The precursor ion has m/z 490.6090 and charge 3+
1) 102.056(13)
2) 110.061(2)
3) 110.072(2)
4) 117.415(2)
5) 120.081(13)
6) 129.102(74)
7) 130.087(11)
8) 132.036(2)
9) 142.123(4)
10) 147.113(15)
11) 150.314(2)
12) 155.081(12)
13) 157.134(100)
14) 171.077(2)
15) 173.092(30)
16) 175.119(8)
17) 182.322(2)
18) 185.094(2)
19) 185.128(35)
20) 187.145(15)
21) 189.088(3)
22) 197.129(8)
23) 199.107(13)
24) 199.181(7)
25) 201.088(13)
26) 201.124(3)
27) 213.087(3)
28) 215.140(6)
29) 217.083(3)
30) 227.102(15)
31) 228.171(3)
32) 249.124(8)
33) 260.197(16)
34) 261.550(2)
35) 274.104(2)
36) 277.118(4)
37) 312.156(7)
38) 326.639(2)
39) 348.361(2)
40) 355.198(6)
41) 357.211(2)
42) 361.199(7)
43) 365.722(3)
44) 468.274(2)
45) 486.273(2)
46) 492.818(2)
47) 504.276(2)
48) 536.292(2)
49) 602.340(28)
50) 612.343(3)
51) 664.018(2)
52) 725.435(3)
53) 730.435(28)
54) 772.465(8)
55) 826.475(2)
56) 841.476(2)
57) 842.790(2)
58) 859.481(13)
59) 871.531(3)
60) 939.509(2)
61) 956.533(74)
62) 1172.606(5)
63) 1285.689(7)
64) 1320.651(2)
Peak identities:
175.119: y1 +R
361.199: y2 +W
602.340: y4 +LQ
730.435: y5 +K
365.722: y5²⁺
859.481: y6 +E
956.533: y7 +P
1172.606: y9 +TD
1285.689: y10 +L
185.128: b2 +AL
357.211: y5-NH3²⁺
841.476: y6-H2O
939.509: y7-NH3
157.134: a2
185.094: int DP-CO
187.145: int LT-CO
189.088: int TD-CO
197.129: int LT-H2O
199.107: int PE-CO
213.087: int DP
215.140: int LT
217.083: int TD
227.102: int PE
355.198: int PEK
102.056: imm(E)
What it could be:
1. ALLTDPEKLQWR - 99%
Mods: none
Elemental formula: C67H108N18O19
Calculated monoisotopic mass: 1468.8038 Da
Precursor error: +0.9 ppm
Cleavages seen: 8 of 11
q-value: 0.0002

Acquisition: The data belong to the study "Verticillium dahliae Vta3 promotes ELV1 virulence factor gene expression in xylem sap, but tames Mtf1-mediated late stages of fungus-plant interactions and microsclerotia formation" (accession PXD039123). Sample organism: Verticillium dahliae JR2. The study examines how the transcription factor Vta3 of the tomato wilt fungus Verticillium dahliae controls virulence genes and the regulator Mtf1. For proteomics, GFP-Trap pull-downs from the wild type, a free-GFP strain and a Vta3-GFP strain tested whether Mtf1 co-purifies with Vta3. Mycelium grown 5 days in potato dextrose medium; protein extraction, GFP-Trap agarose pull-down, chloroform-methanol extraction, trypsin digest with RapiGest, StageTip cleanup; nanoLC-MS/MS on Q Exactive HF (HCD), MaxQuant/Perseus label-free analysis. Experimental condition: strain: JR2; material: mycelium; medium: potato dextrose medium; time: 5 days growth; extract: GFP-Trap pull-down eluate. Protein cleavage by trypsin. Which instrument? Q Exactive HF. The software merged each recognised isotope cluster into one peak at charge 1.